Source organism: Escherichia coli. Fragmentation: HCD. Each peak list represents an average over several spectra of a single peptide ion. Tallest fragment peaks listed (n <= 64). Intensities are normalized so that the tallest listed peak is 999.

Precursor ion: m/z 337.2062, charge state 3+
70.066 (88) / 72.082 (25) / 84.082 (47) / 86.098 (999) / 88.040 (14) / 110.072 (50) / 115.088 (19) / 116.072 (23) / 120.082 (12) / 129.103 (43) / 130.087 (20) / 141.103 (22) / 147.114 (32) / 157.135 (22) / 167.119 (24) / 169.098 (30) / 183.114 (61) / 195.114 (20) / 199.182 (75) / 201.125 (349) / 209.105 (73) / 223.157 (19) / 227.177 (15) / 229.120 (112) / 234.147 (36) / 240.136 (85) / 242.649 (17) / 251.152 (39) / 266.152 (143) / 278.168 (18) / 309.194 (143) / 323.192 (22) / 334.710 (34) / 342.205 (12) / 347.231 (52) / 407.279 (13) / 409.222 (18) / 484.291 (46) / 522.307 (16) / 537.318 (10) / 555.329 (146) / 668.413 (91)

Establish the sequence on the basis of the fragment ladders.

For the precursor at m/z 337.2062 in charge state 3+, the neutral mass is 1008.597 Da.

y fragments, read from the C-terminus, starting with one water and one proton (19.018):
y1 147.114: +128.096 = K
y2 234.147: +87.033 = S
y3 347.231: +113.084 = L/I
y4 484.291: +137.060 = H
y5 555.329: +71.038 = A
y6 668.413: +113.084 = L/I
From the final y ion to the whole peptide (MH+): 341.19 = a gap, left open

b ladder, starting at 1.007 for a proton, read from the N-terminus:
b2 229.120: +228.113 = a gap, perhaps D + L/I, or E + V, or M + P
b3 342.205: +113.085 = L/I

From these steps alone: {228.113}LLAHLSK. I and L are not distinguished.

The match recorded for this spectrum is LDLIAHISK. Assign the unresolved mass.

LD accounts for the 228.113 gap (calc. 228.111).
Peptide mass: 1008.597 Da (calculated).

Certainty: 0.99
Ion assignments: 84.082 = K-17 immonium; 86.098 = L/I immonium; 88.040 = D immonium; 110.072 = H immonium; 129.103 = y1-18; 130.087 = y1-17; 147.114 = y1; 199.182 = internal LI-28; 201.125 = a2; 209.105 = internal AH; 223.157 = internal HI-28; 227.177 = internal LI; 229.120 = b2; 234.147 = y2; 242.649 = y4^2+; 251.152 = internal HI; 278.168 = y5^2+; 323.192 = b6-18^2+; 334.710 = y6^2+; 342.205 = b3; 347.231 = y3; 409.222 = internal AHIS; 484.291 = y4; 537.318 = y5-18; 555.329 = y5; 668.413 = y6